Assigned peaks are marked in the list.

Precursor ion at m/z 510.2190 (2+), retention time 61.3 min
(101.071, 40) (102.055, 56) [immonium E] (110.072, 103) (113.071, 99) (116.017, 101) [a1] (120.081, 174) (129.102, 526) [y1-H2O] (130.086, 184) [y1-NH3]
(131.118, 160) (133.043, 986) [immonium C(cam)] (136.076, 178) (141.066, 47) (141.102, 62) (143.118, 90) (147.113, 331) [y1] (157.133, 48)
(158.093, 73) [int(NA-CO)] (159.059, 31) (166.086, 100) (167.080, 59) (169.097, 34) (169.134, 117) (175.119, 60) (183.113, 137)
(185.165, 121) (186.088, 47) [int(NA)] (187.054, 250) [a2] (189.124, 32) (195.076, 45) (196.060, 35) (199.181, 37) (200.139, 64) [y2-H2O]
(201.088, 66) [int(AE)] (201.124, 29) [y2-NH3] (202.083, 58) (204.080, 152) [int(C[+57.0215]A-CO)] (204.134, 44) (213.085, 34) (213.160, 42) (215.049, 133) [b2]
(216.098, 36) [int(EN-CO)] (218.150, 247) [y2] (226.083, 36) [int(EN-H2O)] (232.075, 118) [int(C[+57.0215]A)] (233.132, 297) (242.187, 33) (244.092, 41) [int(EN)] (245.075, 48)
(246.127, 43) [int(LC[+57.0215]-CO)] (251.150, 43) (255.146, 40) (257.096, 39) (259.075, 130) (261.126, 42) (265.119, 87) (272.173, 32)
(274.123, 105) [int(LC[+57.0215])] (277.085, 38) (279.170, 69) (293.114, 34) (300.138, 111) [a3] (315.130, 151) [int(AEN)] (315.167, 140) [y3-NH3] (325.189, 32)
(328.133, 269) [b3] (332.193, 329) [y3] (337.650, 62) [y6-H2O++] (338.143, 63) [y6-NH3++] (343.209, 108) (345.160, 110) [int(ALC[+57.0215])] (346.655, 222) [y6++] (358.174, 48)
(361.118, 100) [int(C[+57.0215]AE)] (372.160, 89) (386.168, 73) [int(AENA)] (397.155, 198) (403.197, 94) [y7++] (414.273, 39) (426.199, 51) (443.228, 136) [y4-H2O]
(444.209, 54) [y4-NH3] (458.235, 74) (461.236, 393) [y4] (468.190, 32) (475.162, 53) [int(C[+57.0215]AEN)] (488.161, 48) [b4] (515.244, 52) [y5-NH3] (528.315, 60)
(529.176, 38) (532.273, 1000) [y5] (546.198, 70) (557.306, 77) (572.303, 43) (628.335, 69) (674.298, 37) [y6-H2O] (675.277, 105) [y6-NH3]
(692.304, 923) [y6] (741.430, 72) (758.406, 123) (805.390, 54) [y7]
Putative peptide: C[+39.9949]ALC[+57.0215]AENAK, 75%

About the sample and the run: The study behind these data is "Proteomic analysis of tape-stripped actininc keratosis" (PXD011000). The sample analysed here came from Homo sapiens. The peptides result from digestion with trypsin. Note that the data were acquired on Q Exactive with HCD fragmentation.